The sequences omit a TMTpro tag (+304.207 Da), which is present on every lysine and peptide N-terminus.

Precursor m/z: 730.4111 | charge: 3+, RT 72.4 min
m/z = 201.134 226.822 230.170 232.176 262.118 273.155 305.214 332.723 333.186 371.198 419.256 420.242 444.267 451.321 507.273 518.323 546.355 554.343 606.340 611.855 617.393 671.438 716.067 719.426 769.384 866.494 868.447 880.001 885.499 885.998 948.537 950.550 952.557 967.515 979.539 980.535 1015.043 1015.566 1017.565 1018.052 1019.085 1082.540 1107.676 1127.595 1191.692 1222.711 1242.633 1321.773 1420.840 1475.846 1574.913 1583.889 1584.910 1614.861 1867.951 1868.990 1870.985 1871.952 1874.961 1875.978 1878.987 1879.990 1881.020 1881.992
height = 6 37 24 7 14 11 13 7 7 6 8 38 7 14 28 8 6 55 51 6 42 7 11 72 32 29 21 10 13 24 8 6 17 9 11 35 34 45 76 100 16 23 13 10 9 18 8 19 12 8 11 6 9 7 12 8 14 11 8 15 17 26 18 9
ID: DWYVVDATGKTLGR
Confidence in the match: 99%
Lower-ranked matches: none in contention
Modified residues: only the fixed ones; Precursor mass error: -1.0 ppm; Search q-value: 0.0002; Residues the ladder does not order: A7-L12, G13-R14
Marked peaks:
305.214 tag ion
420.242 b1
554.343 y8++
611.855 y9++
769.384 b3
868.447 b4
885.499 y13++
885.998 y13++ M+1
967.515 b5
979.539 b12++
1082.540 b6
1107.676 y8
1222.711 y9
1321.773 y10
1420.840 y11
1583.889 y12
Probable co-eluting peptide: NVVVNGLVLAEDGRK (3+), giving y1 451.321, b2 518.323, b3 617.393, y8 1191.692, y11 1475.846, y12 1574.913

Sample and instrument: The proteins underwent trypsin digestion. The experiment used Orbitrap Fusion Lumos as its mass spectrometer.